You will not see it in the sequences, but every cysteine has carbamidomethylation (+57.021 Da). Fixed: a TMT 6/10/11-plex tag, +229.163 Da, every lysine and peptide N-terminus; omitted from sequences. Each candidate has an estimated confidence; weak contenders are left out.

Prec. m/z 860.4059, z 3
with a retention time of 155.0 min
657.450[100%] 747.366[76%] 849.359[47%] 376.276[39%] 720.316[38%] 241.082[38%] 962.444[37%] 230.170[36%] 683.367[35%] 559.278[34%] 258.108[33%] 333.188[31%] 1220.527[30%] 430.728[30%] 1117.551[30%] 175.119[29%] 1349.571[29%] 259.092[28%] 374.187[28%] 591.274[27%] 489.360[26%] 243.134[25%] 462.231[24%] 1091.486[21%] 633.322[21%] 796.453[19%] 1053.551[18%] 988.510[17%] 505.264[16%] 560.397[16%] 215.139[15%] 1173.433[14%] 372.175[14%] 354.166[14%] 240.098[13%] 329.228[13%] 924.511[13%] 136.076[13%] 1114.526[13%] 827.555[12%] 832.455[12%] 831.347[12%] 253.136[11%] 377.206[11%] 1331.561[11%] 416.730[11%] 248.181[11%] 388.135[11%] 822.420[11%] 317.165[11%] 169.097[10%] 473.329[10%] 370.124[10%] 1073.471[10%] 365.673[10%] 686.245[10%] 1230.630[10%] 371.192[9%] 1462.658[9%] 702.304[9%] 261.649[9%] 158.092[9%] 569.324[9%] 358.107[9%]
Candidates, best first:
#1 M[Oxidation]QQNIQELEEQ[Deamidated]LEEEESAR: confident
Chemical formula: C102[13C]4H172N27[15N]O44S
Cleavages seen: 16 of 18
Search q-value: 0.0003
Taxon: Homo sapiens
Residues the ladder does not order: I5-Q6, S17-A18
Peak labels:
b4: 747.366
y7: 849.359
y6: 720.316
internal EE-H2O: 241.082
y8: 962.444
tag ion: 230.170
b4-CH4SO: 683.367
internal QE: 258.108
y3: 333.188
y10: 1220.527
b7: 1117.551
y1: 175.119
y11: 1349.571
internal EE: 259.092
y5: 591.274
internal EL: 243.134
y4: 462.231
y9: 1091.486
b3: 633.322
b5-CH4SO: 796.453
b7-CH4SO: 1053.551
b6: 988.510
b2: 505.264
internal EL-CO: 215.139
internal ELE: 372.175
internal ELE-H2O: 354.166
internal QE-H2O: 240.098
b6-CH4SO: 924.511
y7-H2O: 831.347
b1: 377.206
y11-H2O: 1331.561
internal EEQ[Deamidated]: 388.135
internal EEQ[Deamidated]-H2O: 370.124
y9-H2O: 1073.471
b8: 1230.630
internal IQE: 371.192
y12: 1462.658
y6-H2O: 702.304
y1-NH3: 158.092
b3-CH4SO: 569.324

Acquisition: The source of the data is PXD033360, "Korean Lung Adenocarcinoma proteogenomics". Organism of origin: Homo sapiens. Sample details: material: lung tissue; clinical group: never-smoker lung adenocarcinoma without EGFR or ALK alteration; extract: tryptic peptides, high-pH reversed-phase fraction, global proteome; fraction: 10. Digest: trypsin. Fragmentation: HCD; instrument: Q Exactive.